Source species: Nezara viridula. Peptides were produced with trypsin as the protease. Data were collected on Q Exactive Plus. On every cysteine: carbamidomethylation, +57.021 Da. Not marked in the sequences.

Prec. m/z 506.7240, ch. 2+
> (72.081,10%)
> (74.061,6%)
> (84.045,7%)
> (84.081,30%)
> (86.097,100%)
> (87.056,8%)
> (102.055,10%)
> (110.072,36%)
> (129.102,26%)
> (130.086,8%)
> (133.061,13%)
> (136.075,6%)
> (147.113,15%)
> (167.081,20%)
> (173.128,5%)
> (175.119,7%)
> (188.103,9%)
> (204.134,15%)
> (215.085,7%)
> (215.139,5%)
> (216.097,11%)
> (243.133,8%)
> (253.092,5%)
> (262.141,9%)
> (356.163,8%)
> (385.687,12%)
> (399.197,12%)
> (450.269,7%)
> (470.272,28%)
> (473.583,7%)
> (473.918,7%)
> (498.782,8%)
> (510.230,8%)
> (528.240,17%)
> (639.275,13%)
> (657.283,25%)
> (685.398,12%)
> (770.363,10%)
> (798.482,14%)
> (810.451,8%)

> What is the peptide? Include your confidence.
[Gln->pyro-Glu]-QMLEEHDK
ID confidence: 99%

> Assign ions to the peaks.
y1 = 147.113 | y2 = 262.141 | y3 = 399.197 | y4 = 528.240 | y5 = 657.283 | y6 = 770.363 | y6++ = 385.687 | b3 = 356.163 | y1-H2O = 129.102 | y1-NH3 = 130.086 | y4-H2O = 510.230 | y5-H2O = 639.275 | a1 = 84.045 | a2 = 215.085 | int. LE-CO = 215.139 | int. LE = 243.133 | int. HD = 253.092 | imm K-NH3 = 84.081 | imm L/I = 86.097 | imm E = 102.055 | imm H = 110.072

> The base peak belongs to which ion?
m/z 86.097 is assigned as imm L/I, that is, the immonium ion of leucine or isoleucine.

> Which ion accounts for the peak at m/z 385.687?
m/z 385.687 is assigned as y6++, that is, the last 6 residues (LEEHDK), charge 2+.

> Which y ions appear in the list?
y1, y2, y3, y4, y5 and y6.

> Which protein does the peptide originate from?
peptidylprolyl isomerase (NEZAVI_LOCUS1683, A0A9P0E8S2), residues 189 to 196.